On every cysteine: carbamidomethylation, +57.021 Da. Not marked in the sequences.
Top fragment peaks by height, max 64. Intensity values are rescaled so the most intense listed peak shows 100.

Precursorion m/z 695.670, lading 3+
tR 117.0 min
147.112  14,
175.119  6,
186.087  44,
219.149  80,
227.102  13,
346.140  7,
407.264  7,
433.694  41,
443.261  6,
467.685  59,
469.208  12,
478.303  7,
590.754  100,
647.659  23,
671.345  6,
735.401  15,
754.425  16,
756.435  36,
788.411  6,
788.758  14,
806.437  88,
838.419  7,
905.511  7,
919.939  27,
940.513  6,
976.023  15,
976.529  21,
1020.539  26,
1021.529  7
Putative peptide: FVHDTHEAQDVAQEAFIK, probability 99%
Modifications: none; Formula: C93H137N25O30; Calculated mass: 2083.9963 Da; Cleavages seen: 10 of 17; From protein: RNA polymerase sigma factor (rpoE, Q88MZ1); Location: 40-57; Organism: Pseudomonas putida
Marked peaks:
147.112	y1
219.149	a2
407.264	y3
433.694	b7++
469.208	b8++
478.303	y4
590.754	b10++
735.401	y6
806.437	y7
905.511	y8
919.939	y16++
1020.539	y9

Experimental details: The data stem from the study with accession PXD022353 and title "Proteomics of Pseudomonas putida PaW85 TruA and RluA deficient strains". Sample organism: Pseudomonas putida KT2440. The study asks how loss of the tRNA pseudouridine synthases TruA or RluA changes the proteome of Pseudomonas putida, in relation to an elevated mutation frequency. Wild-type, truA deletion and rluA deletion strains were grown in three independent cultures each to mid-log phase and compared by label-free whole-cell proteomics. Sample conditions: strain: PaW85 (KT2440 isogenic); material: whole cells; genotype: wild type; medium: M9 glucose + casamino acids; time: mid-log phase. Protein digestion was performed with trypsin. Instrument = LTQ Orbitrap XL.